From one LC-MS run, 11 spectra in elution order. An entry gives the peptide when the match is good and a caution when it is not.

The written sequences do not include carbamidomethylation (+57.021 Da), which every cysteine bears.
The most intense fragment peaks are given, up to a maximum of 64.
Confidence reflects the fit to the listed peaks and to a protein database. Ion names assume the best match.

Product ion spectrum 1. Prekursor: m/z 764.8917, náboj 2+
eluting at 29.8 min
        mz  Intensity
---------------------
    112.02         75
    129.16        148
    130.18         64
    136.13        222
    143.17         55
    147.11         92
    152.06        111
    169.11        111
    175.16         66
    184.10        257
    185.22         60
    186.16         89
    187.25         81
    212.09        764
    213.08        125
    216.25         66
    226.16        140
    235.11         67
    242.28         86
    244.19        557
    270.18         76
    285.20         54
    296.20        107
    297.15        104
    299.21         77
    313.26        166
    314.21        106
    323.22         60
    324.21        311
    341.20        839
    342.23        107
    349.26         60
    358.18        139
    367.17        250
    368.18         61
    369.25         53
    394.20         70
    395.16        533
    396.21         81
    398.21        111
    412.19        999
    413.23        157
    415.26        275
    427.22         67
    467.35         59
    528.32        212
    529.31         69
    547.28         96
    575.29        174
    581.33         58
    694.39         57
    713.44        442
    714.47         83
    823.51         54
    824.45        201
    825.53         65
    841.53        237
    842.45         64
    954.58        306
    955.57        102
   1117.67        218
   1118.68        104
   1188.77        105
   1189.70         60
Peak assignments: 129.16 [y1-H2O], 136.13 [immonium Y], 147.11 [y1], 184.10 [a2], 212.09 [b2], 226.16 [y2-H2O], 244.19 [y2], 313.26 [a3], 323.22 [b3-H2O], 324.21 [b3-NH3], 341.20 [b3], 358.18 [y3], 394.20 [b4-H2O], 395.16 [b4-NH3], 396.21 [b4-NH3 M+1], 398.21 [y4-NH3], 412.19 [b4], 413.23 [b4 M+1], 415.26 [y4], 528.32 [y5], 529.31 [y5 M+1], 547.28 [a5], 575.29 [b5], 713.44 [y7], 714.47 [y7 M+1], 823.51 [y8-H2O], 824.45 [y8-NH3], 825.53 [y8-NH3 M+1], 841.53 [y8], 842.45 [y8 M+1], 954.58 [y9], 955.57 [y9 M+1], 1117.67 [y10], 1118.68 [y10 M+1], 1188.77 [y11], 1189.70 [y11 M+1]
Proposed peptide: (+26)-ANEAYLQGQLGNPK (80%) or none of these (20%)

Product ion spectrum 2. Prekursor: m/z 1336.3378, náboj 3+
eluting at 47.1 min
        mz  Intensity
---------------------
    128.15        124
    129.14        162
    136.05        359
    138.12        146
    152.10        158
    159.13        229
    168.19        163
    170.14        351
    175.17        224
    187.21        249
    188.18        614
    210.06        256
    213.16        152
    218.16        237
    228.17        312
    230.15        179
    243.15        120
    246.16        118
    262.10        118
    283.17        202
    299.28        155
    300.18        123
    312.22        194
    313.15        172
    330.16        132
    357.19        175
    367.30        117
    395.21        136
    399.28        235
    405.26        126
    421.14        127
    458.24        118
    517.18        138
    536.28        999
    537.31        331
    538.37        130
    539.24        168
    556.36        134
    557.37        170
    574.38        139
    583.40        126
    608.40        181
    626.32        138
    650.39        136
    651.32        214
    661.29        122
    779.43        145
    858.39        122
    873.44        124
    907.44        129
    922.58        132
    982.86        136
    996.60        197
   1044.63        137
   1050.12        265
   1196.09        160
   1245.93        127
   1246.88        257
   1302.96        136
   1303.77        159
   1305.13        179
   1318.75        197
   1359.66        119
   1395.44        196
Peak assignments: 159.13 [a2], 175.17 [y1], 187.21 [b2], 262.10 [y2], 283.17 [b3-H2O], 399.28 [y3], 517.18 [b5], 536.28 [y4], 537.31 [y4 M+1], 574.38 [b6], 651.32 [y5], 661.29 [b7], 779.43 [y6], 873.44 [b9-H2O], 907.44 [y7], 1044.63 [y8], 1196.09 [y20++], 1246.88 [y21++], 1359.66 [y23++], 1395.44 [y24++]
Proposed peptide: DANDTGSTEVQVALLTAQIN(deam)HLQGHFAEHKKDHHSR selected as M+1 (40%) or DANDTGSTEVQVALLTAQINHLQGHFAEHKKDHHSR selected as M+2 (20%) or DANDTGSTEVQVALLTAQINHLQ(deam)GHFAEHKKDHHSR selected as M+1 (20%) or DANDTGSTEVQVALLTAQ(deam)INHLQGHFAEHKKDHHSR selected as M+1 (5%)

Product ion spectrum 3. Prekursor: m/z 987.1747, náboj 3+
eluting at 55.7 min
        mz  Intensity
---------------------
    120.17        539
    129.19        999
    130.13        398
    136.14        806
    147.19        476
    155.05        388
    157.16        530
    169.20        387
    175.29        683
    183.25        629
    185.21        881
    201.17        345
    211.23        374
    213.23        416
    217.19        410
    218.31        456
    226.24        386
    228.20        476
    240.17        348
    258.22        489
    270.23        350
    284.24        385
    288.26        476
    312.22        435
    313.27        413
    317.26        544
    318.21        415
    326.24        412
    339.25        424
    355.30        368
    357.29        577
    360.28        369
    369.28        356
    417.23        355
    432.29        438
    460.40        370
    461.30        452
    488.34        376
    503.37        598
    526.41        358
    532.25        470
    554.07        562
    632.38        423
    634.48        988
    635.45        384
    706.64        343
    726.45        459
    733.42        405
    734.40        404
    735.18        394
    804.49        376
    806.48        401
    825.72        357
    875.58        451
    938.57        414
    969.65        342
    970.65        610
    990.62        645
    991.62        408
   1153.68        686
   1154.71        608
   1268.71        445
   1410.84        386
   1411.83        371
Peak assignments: 129.19 [y1-H2O], 136.14 [immonium Y], 147.19 [y1], 185.21 [b2], 218.31 [y2], 317.26 [y3], 432.29 [y4], 503.37 [y5], 526.41 [b9++], 634.48 [y6], 635.45 [y6 M+1], 726.45 [b6], 733.42 [y7], 804.49 [y8], 875.58 [y9], 938.57 [b8], 990.62 [y10], 991.62 [y10 M+1], 1153.68 [y11], 1154.71 [y11 M+1], 1410.84 [b12], 1411.83 [b12 M+1]
Proposed peptide: LAQEKRPDLMIDGPLQYDAAVMADVAK selected as M+1 (98%)
PTMs: none; Matched intensity: 40%; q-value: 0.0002

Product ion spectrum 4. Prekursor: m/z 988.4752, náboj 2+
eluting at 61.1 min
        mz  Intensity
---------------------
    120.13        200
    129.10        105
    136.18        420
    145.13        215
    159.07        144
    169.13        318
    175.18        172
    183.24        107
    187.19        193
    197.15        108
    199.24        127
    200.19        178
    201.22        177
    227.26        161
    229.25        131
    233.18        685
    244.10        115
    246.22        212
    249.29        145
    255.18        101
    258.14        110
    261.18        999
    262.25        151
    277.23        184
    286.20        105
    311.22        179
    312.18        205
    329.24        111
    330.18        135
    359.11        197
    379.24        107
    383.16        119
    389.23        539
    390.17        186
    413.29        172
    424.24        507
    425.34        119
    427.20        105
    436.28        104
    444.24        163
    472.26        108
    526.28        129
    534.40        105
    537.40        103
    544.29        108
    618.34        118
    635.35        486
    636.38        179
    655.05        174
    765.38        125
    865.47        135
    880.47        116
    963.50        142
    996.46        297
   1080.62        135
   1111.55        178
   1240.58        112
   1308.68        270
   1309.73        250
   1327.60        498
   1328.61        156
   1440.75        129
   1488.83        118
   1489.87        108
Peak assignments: 129.10 [y1-H2O], 159.07 [a2], 169.13 [b2-H2O], 187.19 [b2], 261.18 [y2-NH3], 359.11 [b4], 436.28 [y4], 444.24 [a5], 472.26 [b5], 618.34 [y6-H2O], 655.05 [y12++], 765.38 [y7 or b8], 880.47 [y8], 1080.62 [y10], 1308.68 [y12], 1309.73 [y12 M+1]
Proposed peptide: DAN(deam)GIPVPMTVDESIASMK (98%)
PTMs: deamidation on N3; Matched intensity: 28%; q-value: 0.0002

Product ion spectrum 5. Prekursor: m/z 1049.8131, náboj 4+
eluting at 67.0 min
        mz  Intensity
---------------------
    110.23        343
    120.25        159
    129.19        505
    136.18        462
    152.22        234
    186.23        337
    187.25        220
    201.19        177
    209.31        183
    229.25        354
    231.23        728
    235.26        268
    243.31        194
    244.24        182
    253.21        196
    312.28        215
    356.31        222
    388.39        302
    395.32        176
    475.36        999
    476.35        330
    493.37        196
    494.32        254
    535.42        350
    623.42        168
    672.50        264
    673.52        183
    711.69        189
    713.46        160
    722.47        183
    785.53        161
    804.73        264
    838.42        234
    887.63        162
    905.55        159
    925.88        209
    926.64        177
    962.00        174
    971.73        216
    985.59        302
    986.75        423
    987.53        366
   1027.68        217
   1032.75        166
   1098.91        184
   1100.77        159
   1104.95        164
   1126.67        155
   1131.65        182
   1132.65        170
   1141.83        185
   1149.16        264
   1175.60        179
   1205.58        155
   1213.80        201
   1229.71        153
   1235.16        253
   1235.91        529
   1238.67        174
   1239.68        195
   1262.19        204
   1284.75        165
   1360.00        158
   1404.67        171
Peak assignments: 110.23 [immonium H], 120.25 [immonium F], 129.19 [y1-H2O], 243.31 [y2-NH3], 356.31 [b4], 388.39 [y4], 475.36 [b5-H2O], 476.35 [b5-H2O M+1], 493.37 [b5], 535.42 [y5], 672.50 [y6], 711.69 [y13++], 785.53 [y7], 838.42 [b8], 887.63 [b24+++], 971.73 [b26+++], 985.59 [y9], 1100.77 [y10], 1149.16 [b21++], 1205.58 [b22++], 1213.80 [y11], 1238.67 [b12], 1262.19 [b23++], 1284.75 [y12]
Proposed peptide: LGGKHPTFVEGDIRN(deam)EALMTEILHDHAIDTVIHFAGLK (55%) or LGGKHPTFVEGDIRNEALMTEILHDHAIDTVIHFAGLK selected as M+1 (30%)

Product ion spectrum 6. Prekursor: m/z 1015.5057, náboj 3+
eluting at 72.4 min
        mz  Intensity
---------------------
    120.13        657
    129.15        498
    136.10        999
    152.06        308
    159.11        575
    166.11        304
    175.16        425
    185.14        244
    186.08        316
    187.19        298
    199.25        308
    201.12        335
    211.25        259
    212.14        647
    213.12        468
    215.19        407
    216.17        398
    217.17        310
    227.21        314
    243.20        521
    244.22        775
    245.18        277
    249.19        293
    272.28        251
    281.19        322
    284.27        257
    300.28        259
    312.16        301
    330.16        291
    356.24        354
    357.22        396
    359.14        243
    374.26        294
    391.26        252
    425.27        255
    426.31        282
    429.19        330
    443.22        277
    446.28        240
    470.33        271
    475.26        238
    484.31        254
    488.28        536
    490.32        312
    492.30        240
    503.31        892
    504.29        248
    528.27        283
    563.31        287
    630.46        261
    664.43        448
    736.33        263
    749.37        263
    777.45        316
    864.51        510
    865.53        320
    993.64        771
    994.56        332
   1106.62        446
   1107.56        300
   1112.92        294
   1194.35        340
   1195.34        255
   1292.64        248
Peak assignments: 136.10 [immonium Y], 159.11 [immonium W], 175.16 [y1], 186.08 [b3++], 215.19 [a2], 243.20 [b2], 374.26 [y3-NH3], 391.26 [y3], 470.33 [b4], 475.26 [y4-NH3], 492.30 [y4], 563.31 [y5], 664.43 [y6], 777.45 [y7], 864.51 [y8], 865.53 [y8 M+1], 993.64 [y9], 994.56 [y9 M+1], 1106.62 [y10], 1107.56 [y10 M+1], 1292.64 [y11]
Proposed peptide: IEKVQEYVANYIN(deam)ADWIESLTATSER selected as M+1 (25%) or IEKVQEYVANYINADWIESLTATSER selected as M+2 (25%) or IEKVQ(deam)EYVANYINADWIESLTATSER selected as M+1 (20%) or IEKVQEYVAN(deam)YINADWIESLTATSER selected as M+1 (15%)

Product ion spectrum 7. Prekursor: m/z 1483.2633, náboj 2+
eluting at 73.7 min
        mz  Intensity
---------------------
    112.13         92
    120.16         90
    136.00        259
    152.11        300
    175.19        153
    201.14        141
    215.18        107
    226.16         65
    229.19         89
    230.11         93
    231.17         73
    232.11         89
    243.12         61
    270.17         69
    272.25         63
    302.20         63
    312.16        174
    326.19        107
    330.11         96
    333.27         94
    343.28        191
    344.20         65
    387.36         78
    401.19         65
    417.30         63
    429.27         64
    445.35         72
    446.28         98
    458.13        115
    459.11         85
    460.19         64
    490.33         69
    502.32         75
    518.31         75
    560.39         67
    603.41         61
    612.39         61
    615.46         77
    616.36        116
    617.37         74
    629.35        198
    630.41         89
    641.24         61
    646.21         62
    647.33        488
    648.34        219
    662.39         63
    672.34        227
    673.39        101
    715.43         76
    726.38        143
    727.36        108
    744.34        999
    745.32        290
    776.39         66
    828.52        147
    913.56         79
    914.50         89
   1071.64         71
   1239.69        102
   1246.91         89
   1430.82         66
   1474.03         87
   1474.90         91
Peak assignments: 120.16 [immonium F], 136.00 [immonium Y], 175.19 [y1], 215.18 [a2 or y2-NH3], 226.16 [b2-NH3], 232.11 [y2], 243.12 [b2], 326.19 [b3-H2O], 333.27 [y3], 344.20 [b3], 429.27 [y4-NH3], 445.35 [a4], 446.28 [y4], 612.39 [b5-NH3], 616.36 [y6], 629.35 [b5], 630.41 [b5 M+1], 715.43 [y7], 726.38 [b6-H2O], 744.34 [b6], 745.32 [b6 M+1], 828.52 [y8], 1071.64 [y10], 1239.69 [b11], 1246.91 [y23++], 1430.82 [y13], 1474.03 [p-H2O++]
Proposed peptide: ELTERN(deam)GFAGYPVVTEENELVGIITGR selected as M+1 (85%) or none of these (15%)
PTMs: deamidation on N6; Matched intensity: 49%

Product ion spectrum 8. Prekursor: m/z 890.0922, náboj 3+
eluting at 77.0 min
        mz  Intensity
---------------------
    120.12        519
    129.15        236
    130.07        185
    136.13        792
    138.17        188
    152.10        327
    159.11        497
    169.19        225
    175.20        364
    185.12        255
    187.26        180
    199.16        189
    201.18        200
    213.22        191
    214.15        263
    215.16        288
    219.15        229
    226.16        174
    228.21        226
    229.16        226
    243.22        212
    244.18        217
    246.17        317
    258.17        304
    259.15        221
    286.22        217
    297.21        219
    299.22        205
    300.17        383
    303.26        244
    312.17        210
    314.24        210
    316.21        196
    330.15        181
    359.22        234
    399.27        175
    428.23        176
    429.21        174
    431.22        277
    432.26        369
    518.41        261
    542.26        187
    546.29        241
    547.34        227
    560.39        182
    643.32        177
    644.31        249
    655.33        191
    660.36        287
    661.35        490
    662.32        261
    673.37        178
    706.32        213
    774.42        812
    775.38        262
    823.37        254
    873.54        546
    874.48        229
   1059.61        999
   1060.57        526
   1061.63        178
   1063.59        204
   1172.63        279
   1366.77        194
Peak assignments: 120.12 [immonium F], 136.13 [immonium Y], 152.10 [y3++], 159.11 [immonium W], 175.20 [y1], 214.15 [y2-H2O], 215.16 [y2-NH3], 246.17 [b2], 286.22 [y3-NH3], 303.26 [y3], 359.22 [b3], 432.26 [y4], 542.26 [b5-H2O], 547.34 [y5], 560.39 [b5], 643.32 [y6-H2O], 644.31 [y6-NH3], 655.33 [b6-H2O], 661.35 [y6], 662.32 [y6 M+1], 673.37 [b6], 774.42 [y7], 775.38 [y7 M+1], 873.54 [y8], 874.48 [y8 M+1], 1059.61 [y9], 1060.57 [y9 M+1], 1172.63 [y10]
Proposed peptide: MNLNSIPAFDDNYIWVLNDEAGR selected as M+1 (98%)
PTMs: none; Matched intensity: 56%; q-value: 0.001

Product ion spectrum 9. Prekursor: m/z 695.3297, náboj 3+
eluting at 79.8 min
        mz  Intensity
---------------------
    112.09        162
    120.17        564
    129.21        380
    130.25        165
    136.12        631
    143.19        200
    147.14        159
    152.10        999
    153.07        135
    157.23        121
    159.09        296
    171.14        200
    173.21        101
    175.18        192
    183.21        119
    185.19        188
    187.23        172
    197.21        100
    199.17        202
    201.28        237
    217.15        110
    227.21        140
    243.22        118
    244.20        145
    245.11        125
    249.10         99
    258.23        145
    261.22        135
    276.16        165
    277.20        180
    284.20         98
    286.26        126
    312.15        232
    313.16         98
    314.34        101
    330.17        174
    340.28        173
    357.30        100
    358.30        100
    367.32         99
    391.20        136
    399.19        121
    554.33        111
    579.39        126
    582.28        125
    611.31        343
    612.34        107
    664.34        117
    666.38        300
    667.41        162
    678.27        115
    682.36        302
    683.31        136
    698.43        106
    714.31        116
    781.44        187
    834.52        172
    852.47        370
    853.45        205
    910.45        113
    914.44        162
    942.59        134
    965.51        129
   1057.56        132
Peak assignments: 120.17 [immonium F], 129.21 [y1-H2O], 136.12 [immonium Y], 147.14 [y1], 199.17 [b2-H2O], 217.15 [b2], 258.23 [y2-H2O], 276.16 [y2 or a3], 391.20 [y3], 554.33 [y4], 611.31 [y5], 612.34 [y5 M+1], 664.34 [y6-H2O], 682.36 [y6], 683.31 [y6 M+1], 714.31 [b7], 781.44 [y7], 910.45 [y8], 914.44 [b9], 1057.56 [y9]
Proposed peptide: N(deam)TSPEIAEAIFEVAGYDEK (95%)
PTMs: deamidation on N1; Matched intensity: 36%; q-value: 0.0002

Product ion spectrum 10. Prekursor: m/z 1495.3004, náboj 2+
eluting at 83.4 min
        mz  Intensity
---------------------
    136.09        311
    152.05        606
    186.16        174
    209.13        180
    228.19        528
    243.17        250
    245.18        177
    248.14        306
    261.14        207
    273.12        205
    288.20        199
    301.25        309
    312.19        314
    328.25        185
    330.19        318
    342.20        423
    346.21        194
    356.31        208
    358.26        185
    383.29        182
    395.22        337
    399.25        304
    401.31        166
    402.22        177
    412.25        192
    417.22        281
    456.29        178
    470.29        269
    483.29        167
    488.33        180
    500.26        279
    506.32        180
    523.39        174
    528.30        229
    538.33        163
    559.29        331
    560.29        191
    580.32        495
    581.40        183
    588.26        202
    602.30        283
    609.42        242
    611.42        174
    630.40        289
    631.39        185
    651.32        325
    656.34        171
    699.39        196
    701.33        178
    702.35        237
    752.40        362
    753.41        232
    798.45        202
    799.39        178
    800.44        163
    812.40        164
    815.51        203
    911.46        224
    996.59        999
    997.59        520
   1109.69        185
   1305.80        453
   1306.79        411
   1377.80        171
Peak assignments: 228.19 [b2], 248.14 [y2], 342.20 [b3], 395.22 [y3], 500.26 [a4], 506.32 [y4-NH3], 523.39 [y4], 528.30 [b4], 580.32 [y5], 581.40 [y5 M+1], 611.42 [b5-H2O], 651.32 [y6], 752.40 [y7], 815.51 [b7], 911.46 [b8-NH3], 996.59 [y9], 997.59 [y9 M+1], 1109.69 [y10], 1305.80 [y12], 1306.79 [y12 M+1]
Proposed peptide: VQNWTDALFSLTVHAPVLPFTAGQFTK selected as M+1 (90%)
PTMs: none; Matched intensity: 41%; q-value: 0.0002

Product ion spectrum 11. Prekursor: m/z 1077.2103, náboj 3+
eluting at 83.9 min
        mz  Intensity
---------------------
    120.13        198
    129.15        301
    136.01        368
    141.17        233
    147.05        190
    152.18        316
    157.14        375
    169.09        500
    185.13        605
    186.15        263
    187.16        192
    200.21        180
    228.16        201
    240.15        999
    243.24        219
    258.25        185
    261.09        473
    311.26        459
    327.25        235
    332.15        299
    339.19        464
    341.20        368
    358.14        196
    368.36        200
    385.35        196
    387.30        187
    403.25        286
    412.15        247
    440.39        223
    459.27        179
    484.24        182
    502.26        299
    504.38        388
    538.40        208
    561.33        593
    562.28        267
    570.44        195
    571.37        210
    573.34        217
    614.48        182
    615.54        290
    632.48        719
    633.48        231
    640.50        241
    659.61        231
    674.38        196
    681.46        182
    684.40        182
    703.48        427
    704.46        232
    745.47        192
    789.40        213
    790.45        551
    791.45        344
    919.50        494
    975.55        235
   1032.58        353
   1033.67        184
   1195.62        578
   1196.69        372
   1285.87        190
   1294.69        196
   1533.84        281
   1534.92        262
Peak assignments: 120.13 [immonium F], 129.15 [y1-H2O], 136.01 [immonium Y], 147.05 [y1], 157.14 [a2], 185.13 [b2], 243.24 [y3-H2O], 258.25 [a3], 261.09 [y3], 332.15 [y4], 387.30 [b4], 403.25 [y5], 484.24 [b5-H2O], 502.26 [b5], 504.38 [y6], 561.33 [y7], 562.28 [y7 M+1], 614.48 [b12++ or y8-H2O], 632.48 [y8], 633.48 [y8 M+1], 703.48 [y9], 704.46 [y9 M+1], 789.40 [b8-H2O], 790.45 [y10], 791.45 [y10 M+1], 919.50 [y11], 975.55 [b10-H2O], 1032.58 [y12], 1033.67 [y12 M+1], 1195.62 [y13], 1196.69 [y13 M+1], 1294.69 [y14], 1533.84 [y17], 1534.92 [y17 M+1]
Proposed peptide: ALTTDSMSSVFSGLVGAAPAAVYIESAAGTAAGGK selected as M+1 (99%)
PTMs: none; Matched intensity: 58%; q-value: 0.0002

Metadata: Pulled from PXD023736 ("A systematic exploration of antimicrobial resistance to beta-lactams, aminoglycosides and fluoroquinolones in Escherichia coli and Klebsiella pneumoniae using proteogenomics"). organism=Escherichia coli. The sample: material: cell pellet; medium: Mueller-Hinton II broth; time: overnight culture. The proteins underwent trypsin digestion. For these measurements the instrument was Orbitrap Fusion Lumos and fragmentation was done by HCD. Fragment m/z values are accurate only to about 0.5.